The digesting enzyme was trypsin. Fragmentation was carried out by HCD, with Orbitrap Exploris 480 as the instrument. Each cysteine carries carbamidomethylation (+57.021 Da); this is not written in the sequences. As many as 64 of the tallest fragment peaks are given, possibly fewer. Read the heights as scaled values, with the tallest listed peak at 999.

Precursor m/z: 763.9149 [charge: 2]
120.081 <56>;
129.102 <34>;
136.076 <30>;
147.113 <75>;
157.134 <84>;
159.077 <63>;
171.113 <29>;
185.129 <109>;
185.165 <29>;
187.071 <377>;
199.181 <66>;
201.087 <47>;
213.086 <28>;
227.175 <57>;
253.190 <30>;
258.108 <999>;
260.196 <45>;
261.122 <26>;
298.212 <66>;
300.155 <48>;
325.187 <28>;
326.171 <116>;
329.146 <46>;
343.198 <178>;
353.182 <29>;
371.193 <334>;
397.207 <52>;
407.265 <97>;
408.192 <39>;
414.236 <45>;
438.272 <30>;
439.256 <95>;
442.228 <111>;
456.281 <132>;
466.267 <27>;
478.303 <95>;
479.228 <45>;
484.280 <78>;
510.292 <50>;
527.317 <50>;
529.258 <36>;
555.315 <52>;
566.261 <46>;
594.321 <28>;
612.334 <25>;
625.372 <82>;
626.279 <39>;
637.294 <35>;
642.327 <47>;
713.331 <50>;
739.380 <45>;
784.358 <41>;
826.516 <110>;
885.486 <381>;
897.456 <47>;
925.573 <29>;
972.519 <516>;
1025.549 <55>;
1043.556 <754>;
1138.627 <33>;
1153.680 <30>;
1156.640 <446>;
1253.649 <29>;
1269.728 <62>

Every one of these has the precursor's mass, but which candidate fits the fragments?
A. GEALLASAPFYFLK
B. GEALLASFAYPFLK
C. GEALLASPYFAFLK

Which one? C, GEALLASPYFAFLK.

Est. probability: 99%
Fragment matches:
m/z 147.11: y1
m/z 260.20: y2
m/z 407.27: y3
m/z 478.30: y4
m/z 625.37: y5
m/z 885.49: y7
m/z 972.52: y8
m/z 1043.56: y9
m/z 1156.64: y10
m/z 1269.73: y11
m/z 187.07: b2
m/z 258.11: b3
m/z 371.19: b4
m/z 484.28: b5
m/z 555.32: b6
m/z 129.10: y1-H2O
m/z 1025.55: y9-H2O
m/z 1138.63: y10-H2O
m/z 353.18: b4-H2O
m/z 466.27: b5-H2O
m/z 159.08: a2
m/z 343.20: a4
m/z 456.28: a5
m/z 527.32: a6
m/z 157.13: int AL-CO
m/z 185.13: int AL
m/z 199.18: int LL-CO
m/z 201.09: int EA
m/z 227.18: int LL
m/z 261.12: int PY
m/z 298.21: int ALL
m/z 408.19: int PYF
m/z 479.23: int PYFA
m/z 739.38: int PYFAFL
m/z 120.08: Imm-F
m/z 136.08: Imm-Y